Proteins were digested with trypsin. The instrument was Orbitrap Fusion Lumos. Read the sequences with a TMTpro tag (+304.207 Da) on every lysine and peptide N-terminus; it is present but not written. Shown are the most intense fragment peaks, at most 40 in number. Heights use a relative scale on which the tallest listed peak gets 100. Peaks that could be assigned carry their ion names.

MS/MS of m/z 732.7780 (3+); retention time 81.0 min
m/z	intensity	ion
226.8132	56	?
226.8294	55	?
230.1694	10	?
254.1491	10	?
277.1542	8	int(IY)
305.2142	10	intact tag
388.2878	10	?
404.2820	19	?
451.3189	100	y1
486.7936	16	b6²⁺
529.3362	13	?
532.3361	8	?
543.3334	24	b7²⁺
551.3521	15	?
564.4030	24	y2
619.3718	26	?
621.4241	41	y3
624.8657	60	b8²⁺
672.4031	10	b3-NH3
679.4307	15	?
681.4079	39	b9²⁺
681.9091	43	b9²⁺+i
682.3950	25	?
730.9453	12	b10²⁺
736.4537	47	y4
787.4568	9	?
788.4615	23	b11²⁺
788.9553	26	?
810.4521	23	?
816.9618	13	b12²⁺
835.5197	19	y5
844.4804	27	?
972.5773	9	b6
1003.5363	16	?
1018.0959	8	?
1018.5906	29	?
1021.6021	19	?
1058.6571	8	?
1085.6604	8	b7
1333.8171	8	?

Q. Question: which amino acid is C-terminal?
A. It is lysine (K).

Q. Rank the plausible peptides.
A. ERVPVSIYLVN(deam)GIK
Assignment confidence: 0.99
Other possibilities: none found

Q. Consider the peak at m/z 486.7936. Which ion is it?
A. m/z 486.7936 represents b6²⁺, namely the first 6 residues (ERVPVS), charge 2+.

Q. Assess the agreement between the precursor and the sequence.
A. The error is -2.4 ppm relative to the theoretical m/z of 732.7798.

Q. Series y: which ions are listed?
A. y1, y2, y3, y4 and y5.

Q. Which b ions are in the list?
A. b6, b7, b8, b9, b10, b11 and b12.